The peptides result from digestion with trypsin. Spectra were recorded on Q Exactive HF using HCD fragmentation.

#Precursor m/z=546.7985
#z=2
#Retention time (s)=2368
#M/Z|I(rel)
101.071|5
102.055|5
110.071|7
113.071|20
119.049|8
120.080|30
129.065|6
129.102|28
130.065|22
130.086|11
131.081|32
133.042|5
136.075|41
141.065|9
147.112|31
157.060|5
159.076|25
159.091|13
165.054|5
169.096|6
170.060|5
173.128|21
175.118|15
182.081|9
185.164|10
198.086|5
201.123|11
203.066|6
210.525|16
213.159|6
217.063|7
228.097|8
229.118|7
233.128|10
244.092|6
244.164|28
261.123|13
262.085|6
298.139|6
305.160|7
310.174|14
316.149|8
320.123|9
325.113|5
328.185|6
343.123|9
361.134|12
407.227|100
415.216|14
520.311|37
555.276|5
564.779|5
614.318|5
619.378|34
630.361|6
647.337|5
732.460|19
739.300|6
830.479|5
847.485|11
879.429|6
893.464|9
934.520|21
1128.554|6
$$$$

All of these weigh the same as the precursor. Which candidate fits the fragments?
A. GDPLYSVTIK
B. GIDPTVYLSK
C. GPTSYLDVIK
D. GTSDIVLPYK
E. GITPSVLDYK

Result: D, GTSDIVLPYK.

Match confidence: 99%
Interpreted peaks:
- y1, 147.112
- y2, 310.174
- y3, 407.227
- y4, 520.311
- y5, 619.378
- y6, 732.460
- y7, 847.485
- y8, 934.520
- b2, 159.076
- b4, 361.134
- y1-H2O, 129.102
- y1-NH3, 130.086
- b2-H2O, 141.065
- b3-H2O, 228.097
- b4-H2O, 343.123
- b6-H2O, 555.276
- a2, 131.081
- internal IV-CO, 185.164
- internal DI-CO, 201.123
- internal SD, 203.066
- internal IV, 213.159
- internal DI, 229.118
- internal PY-CO, 233.128
- internal PY, 261.123
- internal SDI-H2O, 298.139
- internal SDI, 316.149
- internal DIV, 328.185
- internal SDIV, 415.216
- imm. Y, 136.075